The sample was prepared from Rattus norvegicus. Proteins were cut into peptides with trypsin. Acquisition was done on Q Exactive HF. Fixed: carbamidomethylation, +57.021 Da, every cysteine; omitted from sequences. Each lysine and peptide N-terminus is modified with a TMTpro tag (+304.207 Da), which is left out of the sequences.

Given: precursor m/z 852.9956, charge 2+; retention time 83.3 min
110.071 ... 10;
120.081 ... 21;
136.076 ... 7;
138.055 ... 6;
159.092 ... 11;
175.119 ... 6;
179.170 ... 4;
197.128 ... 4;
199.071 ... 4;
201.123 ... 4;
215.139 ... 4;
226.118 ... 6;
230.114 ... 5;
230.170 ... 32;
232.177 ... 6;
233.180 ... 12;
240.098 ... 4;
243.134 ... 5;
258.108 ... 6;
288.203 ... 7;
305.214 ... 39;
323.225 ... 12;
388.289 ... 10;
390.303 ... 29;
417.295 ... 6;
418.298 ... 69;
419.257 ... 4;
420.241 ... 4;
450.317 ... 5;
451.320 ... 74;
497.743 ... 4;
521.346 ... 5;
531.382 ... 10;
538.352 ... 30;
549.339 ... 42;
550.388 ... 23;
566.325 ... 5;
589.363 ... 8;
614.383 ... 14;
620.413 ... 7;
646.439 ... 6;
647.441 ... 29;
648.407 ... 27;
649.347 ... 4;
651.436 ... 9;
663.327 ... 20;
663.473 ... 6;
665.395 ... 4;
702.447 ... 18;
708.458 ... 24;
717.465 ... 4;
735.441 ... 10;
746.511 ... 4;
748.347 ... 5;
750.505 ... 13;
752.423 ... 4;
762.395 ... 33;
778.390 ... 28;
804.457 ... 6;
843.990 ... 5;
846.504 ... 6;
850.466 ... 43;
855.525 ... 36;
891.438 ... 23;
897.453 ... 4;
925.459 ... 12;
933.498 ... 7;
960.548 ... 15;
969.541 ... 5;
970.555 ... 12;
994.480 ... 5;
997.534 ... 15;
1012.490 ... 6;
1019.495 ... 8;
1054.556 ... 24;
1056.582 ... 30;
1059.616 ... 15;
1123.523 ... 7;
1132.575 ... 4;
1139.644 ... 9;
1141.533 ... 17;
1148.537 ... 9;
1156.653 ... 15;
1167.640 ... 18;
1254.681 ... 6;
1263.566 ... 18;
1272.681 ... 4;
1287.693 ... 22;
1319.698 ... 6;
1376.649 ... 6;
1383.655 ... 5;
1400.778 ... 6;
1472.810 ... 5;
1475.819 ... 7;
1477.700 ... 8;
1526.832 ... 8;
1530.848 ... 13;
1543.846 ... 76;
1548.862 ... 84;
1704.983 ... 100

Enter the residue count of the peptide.
Peptide length = 10 residues.

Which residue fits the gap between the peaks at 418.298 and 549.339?
The residue mass of methionine (M) is 131.040, which matches the gap of 131.041.

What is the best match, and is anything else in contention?
IMVSDFGLSK
ID confidence: 0.99
Other candidates: none found

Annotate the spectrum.
immonium F 120.081
intact tag 305.214
a1 390.303
b1 418.298
y5-18^2+ 419.257
y1 451.320
a2 521.346
y2 538.352
b2 549.339
a3 620.413
b3 648.407
y3 651.436
y4 708.458
b4 735.441
precursor-18^2+ 843.990
b5 850.466
y5 855.525
a6 969.541
y6 970.555
b6 997.534
b7 1054.556
a8 1139.644
y8 1156.653
b8 1167.640
b9 1254.681
y9 1287.693
precursor 1704.983
Apparently also in the isolation window: DNEVEQEDLTQSLSLVK, charge 3, m/z 852.46; its peaks: y2 550.388, b3 663.327, y3 663.473, y4 750.505, b4 762.395, b5 891.438, b6 1019.495, b7 1148.537, b8 1263.566, b9 1376.649, b10 1477.700